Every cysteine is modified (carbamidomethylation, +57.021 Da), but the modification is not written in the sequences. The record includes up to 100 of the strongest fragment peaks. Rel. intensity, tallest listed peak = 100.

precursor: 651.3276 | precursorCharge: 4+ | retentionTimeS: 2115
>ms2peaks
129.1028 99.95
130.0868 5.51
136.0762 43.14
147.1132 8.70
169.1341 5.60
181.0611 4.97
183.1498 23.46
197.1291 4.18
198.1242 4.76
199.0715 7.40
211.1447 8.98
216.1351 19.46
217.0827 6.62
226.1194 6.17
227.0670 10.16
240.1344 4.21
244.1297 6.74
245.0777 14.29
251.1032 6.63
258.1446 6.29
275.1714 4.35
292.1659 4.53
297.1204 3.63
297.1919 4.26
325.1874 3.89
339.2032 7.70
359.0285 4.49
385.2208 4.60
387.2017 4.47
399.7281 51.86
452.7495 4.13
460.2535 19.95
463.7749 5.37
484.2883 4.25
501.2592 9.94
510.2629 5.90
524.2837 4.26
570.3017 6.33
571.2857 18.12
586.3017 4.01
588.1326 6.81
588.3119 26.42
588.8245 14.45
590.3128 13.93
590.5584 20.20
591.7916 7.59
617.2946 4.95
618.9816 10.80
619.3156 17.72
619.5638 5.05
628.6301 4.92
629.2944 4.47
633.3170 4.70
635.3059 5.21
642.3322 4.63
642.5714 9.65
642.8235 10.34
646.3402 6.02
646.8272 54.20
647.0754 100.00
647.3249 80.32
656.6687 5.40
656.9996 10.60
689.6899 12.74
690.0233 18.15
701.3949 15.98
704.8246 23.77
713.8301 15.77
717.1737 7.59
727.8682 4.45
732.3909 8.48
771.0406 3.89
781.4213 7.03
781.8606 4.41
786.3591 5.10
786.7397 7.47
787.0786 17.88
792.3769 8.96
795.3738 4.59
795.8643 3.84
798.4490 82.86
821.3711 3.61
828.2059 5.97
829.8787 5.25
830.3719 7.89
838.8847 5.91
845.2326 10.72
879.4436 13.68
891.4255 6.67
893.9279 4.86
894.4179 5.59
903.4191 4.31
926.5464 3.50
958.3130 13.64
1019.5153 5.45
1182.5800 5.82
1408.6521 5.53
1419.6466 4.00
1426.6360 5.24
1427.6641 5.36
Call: EDYKVRIDEYDYSKPIQGQQK 99%
Modifications: none; Precursor mass error: +3.9 ppm; Intensity explained: 80%; Backbone bonds with an ion: 16 of 20; Species: Homo sapiens; Order not fixed by the main ion series: E1-D2, R6-I7, Y12-S13, G18-Q19
Fragment assignments:
- 647.0754: parent-NH3++++
- 129.1028: y_1-H2O+
- 798.4490: y_7+
- 647.3249: parent-NH3++++ isotope
- 646.8272: parent-H2O++++
- 399.7281: y_7++
- 136.0762: immonium Y
- 588.3119: y_5+
- 704.8246: b_11-H2O++
- 183.1498: internal-PI-CO
- 590.5584: y_19++++ isotope
- 460.2535: y_4+
- 216.1351: internal-SK
- 690.0233: y_17+++ isotope
- 571.2857: y_5-NH3+
- 787.0786: y_19+++ isotope
- 701.3949: y_6+
- 713.8301: b_11++
- 588.8245: y_10++
- 245.0777: b_2+
- 590.3128: y_19++++
- 689.6899: y_17+++
- 656.9996: y_16+++ isotope
- 227.0670: b_2-H2O+
- 501.2592: b_8-H2O++
- 211.1447: internal-PI
- 147.1132: y_1+
- 732.3909: y_18+++
- 830.3719: b_13-NH3++
- 339.2032: internal-PIQ
- 786.7397: y_19+++
- 781.4213: y_7-NH3+
- 251.1032: internal-YS
- 217.0827: a_2+
- 258.1446: y_2-NH3+
- 646.3402: y_11++
- 838.8847: b_13++
- 510.2629: b_8++
- 894.4179: b_14-NH3++
- 1408.6521: b_11-H2O+
- 130.0868: y_1-NH3+
- 1019.5153: b_8+
- 656.6687: y_16+++
- 463.7749: y_8++
- 829.8787: b_13-H2O++
- 1426.6360: b_11+
- 635.3059: b_5+
- 786.3591: b_12-H2O++
- 617.2946: b_5-H2O+
- 893.9279: b_14-H2O++
- 198.1242: internal-SK-H2O
- 385.2208: y_3-H2O+
- 292.1659: internal-YK
- 387.2017: b_6-H2O++
- 727.8682: y_12++
- 275.1714: y_2+
- 524.2837: internal-PIQGQ
- 484.2883: internal-VRID
- 452.7495: b_7++
- 926.5464: y_8+

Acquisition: Organism(s): Homo sapiens. Proteins were subjected to digestion with trypsin. Frag. method: HCD.